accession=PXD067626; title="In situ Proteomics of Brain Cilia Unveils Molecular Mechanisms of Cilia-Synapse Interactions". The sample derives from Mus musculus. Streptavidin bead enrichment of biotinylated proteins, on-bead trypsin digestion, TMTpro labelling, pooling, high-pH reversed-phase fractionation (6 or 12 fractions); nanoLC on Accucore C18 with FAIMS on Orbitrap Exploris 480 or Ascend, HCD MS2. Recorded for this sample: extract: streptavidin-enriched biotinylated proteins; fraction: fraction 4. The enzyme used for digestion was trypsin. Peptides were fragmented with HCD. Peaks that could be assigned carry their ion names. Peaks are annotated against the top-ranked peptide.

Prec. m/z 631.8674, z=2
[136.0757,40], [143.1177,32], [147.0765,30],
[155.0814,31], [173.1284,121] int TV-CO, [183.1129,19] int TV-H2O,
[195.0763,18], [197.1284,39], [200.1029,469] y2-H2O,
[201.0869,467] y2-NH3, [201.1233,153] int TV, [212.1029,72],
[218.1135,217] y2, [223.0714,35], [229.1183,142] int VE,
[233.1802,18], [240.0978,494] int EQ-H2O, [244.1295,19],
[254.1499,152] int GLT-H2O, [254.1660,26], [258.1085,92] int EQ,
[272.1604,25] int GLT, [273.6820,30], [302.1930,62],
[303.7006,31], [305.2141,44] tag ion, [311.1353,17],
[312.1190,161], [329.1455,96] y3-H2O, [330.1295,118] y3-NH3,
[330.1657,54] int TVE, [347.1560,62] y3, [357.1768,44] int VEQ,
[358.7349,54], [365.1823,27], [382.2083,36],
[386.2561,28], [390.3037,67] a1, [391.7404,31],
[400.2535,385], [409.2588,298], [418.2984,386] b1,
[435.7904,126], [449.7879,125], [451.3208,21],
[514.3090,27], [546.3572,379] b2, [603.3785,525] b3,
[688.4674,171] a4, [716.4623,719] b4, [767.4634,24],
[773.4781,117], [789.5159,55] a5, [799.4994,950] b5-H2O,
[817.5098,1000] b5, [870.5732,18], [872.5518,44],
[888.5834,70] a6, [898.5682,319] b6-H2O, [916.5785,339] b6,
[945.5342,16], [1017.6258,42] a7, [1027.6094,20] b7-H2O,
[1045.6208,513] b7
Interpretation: [TMTpro]-IQGLTVEQA
Confidence: confident, 99%
Backbone bonds with an ion: 7 of 8
Protein match: Cytoplasmic dynein 1 heavy chain 1 (Dync1h1, Q9JHU4)
Position in protein: 3922-3930
Species: Mus musculus
Observed mass: 1261.720 Da
Cleavage: one end was not made by the enzyme
Residues whose order the peaks leave open: Q8-A9